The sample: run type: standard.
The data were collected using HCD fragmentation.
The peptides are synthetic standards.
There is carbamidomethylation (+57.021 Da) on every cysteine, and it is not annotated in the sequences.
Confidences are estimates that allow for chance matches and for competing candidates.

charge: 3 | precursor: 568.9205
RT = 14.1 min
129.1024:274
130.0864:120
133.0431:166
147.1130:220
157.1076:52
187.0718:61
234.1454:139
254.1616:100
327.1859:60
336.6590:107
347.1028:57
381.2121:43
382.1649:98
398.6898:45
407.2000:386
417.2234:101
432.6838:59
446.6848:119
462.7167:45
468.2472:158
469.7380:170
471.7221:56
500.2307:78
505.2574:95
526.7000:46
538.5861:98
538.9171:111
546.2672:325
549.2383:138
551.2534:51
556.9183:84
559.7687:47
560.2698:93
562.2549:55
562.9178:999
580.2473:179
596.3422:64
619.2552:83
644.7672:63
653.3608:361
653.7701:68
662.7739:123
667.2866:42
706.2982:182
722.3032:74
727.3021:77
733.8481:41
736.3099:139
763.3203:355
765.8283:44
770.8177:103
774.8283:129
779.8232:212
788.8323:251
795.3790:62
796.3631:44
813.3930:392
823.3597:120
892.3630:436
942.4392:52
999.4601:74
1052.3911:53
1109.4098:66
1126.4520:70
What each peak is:
ion	m/z
y1	147.11
y2	234.15
y3	381.21
y4	468.25
y5	596.34
y6	653.36
y6^2	327.19
y7	813.39
y7^2	407.20
y8	942.44
y8^2	471.72
y9	999.46
y9^2	500.23
y10^2	580.25
y11^2	644.77
y13^2	774.83
b2	254.16
b3	417.22
b4	546.27
b5	706.30
b6	763.32
b6^2	382.16
b7	892.36
b7^2	446.68
b8	1052.39
b8^2	526.70
b9	1109.41
b10^2	619.26
b11^2	662.77
b12^2	736.31
b13^2	779.82
y1-18	129.10
y1-17	130.09
y7-18	795.38
y7-17	796.36
y7-17^2	398.69
y8-18^2	462.72
y13-18^2	765.83
b11-18^2	653.77
b12-18^2	727.30
b13-18^2	770.82
p-18^3	562.92
internal GE	187.07
internal ECG	347.10
Imm-C(cam)	133.04
Proposed peptide: RPYECGECGKSFSK [very high, 99%]
Molecular formula: C71H109N21O24S2; Monoisotopic mass: 1703.7396 Da; Error: +0.1 ppm; Explained intensity: 80%; Bond coverage: 13 of 13; Measured neutral mass: 1703.740 Da; Order taken from the database: none